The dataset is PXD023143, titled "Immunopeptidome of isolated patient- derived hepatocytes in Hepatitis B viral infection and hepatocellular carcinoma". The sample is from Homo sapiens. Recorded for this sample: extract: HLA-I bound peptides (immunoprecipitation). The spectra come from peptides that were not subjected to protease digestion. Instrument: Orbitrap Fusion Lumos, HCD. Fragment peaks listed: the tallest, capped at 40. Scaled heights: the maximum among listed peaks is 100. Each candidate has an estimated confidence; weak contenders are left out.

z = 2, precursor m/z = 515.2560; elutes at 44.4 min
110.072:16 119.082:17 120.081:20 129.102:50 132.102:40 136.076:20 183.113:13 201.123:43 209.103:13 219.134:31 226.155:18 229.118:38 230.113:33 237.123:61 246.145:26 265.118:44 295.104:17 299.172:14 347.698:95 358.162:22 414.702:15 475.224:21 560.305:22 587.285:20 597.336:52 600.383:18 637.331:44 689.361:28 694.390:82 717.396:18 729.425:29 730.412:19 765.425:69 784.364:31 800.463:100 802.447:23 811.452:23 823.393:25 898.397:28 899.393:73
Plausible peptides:
* [Gln->pyro-Glu]-QSNPKVM[Oxidation]NL (secure)
Mods: cyclisation to pyroglutamate on the N-terminus and oxidation on M7; Formula: C43H72N12O15S; Error: +1.3 ppm; Backbone bonds with an ion: 4 of 8; Precursor neutral mass: 1028.497 Da; Order taken from the database: Q1-N3, P4-V6
Peaks accounted for: y1 = 132.102 | y2-NH3 = 229.118 | y2 = 246.145 | b3-H2O = 295.104 | y4-NH3 = 475.224 | b6 = 637.331 | y6 = 717.396 | b7 = 784.364